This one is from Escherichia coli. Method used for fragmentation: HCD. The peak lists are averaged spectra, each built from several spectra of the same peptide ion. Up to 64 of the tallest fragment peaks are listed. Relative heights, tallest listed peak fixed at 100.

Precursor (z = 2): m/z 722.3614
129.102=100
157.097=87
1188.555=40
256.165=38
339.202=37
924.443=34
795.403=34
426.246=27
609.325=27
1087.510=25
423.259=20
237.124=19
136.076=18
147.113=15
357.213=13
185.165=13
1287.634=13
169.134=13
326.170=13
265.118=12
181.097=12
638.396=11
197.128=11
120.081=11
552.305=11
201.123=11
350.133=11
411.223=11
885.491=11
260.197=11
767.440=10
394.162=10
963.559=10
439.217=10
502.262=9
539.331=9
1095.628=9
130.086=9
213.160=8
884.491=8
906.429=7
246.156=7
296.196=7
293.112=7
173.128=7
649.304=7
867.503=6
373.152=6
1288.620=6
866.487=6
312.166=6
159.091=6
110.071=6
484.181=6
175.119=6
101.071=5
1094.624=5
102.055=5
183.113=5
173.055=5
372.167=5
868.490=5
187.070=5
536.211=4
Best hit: (carb)-IVTYEWGEYLK 99%
Formula: C69H98N14O20 | Protein: Dipeptide-binding protein (dppA, P23847) | Species: Escherichia coli
Assignments:
147.113 → y1
260.197 → y2
423.259 → y3
552.305 → y4
609.325 → y5
795.403 → y6
924.443 → y7
1087.510 → y8
1188.555 → y9
1287.634 → y10
157.097 → b1
256.165 → b2
357.213 → b3
130.086 → y1-NH3
906.429 → y7-H2O
339.202 → b3-H2O
502.262 → b4-H2O
129.102 → a1
173.128 → internal VT-CO
183.113 → internal VT-H2O
187.070 → internal GE
201.123 → internal VT
237.124 → internal TY-CO
265.118 → internal TY
293.112 → internal YE
350.133 → internal GEY
373.152 → internal EWG
394.162 → internal TYE
536.211 → internal YEWG
102.055 → immonium E
136.076 → immonium Y
159.091 → immonium W
1288.620 → y10 13C